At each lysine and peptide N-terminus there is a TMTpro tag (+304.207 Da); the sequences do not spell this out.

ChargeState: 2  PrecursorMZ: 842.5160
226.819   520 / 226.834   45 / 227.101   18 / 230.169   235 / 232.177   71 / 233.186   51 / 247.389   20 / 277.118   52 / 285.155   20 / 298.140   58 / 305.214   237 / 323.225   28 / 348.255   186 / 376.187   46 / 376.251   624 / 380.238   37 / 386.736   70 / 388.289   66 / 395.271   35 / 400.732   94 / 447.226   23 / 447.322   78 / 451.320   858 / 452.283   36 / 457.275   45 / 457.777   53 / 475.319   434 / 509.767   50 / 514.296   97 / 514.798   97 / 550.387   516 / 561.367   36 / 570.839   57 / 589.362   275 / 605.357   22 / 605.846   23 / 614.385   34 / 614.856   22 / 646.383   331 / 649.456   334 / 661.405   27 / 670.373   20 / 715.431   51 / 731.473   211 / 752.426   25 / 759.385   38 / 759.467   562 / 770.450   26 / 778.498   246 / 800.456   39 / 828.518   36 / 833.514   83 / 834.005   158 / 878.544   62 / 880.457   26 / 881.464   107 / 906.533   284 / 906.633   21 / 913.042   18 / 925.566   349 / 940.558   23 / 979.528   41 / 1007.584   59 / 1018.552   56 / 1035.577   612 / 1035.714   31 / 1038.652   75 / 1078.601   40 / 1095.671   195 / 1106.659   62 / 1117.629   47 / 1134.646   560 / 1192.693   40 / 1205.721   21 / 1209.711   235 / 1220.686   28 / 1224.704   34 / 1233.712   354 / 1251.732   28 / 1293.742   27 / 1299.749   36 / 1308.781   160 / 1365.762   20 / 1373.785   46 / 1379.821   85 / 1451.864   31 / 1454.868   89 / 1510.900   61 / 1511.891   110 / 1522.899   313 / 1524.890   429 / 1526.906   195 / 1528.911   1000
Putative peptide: AVNGLFEVVK (firm, 99%)
Mods: only the fixed ones | Elemental formula: C66[13C]14H132N14[15N]4O20 | Calculated mass: 1683.0216 Da | Error: -2.5 ppm | Matched intensity: 63% | Cleavages seen: 9 of 9 | Observed mass: 1683.017 Da | Order not shown by the fragments: none
Assigned peaks:
| m/z | ion |
|---|---|
| 451.320 | y1 |
| 376.251 | b1 |
| 1035.577 | b7 |
| 759.467 | b5 |
| 1134.646 | b8 |
| 550.387 | y2 |
| 475.319 | b2 |
| 1233.712 | b9 |
| 925.566 | y5 |
| 649.456 | y3 |
| 646.383 | b4 |
| 906.533 | b6 |
| 589.362 | b3 |
| 778.498 | y4 |
| 305.214 | intact tag |
| 1209.711 | y8 |
| 731.473 | a5 |
| 1095.671 | y7 |
| 348.255 | a1 |
| 1308.781 | y9 |
| 834.005 | prec-NH3++ |
| 833.514 | prec-H2O++ |
| 447.322 | a2 |
| 1038.652 | y6 |
| 878.544 | a6 |
| 1007.584 | a7 |
| 1018.552 | b7-NH3 |
| 277.118 | FE internal |
| 1117.629 | b8-NH3 |
| 376.187 | FEV internal |
| 1192.693 | y8-NH3 |
| 561.367 | a3 |
| 447.226 | GLFE internal |
| 605.357 | y8++ |
| 1205.721 | a9 |
| 285.155 | NGL internal |

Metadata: Digestion protease: trypsin. Data were collected on Orbitrap Fusion Lumos.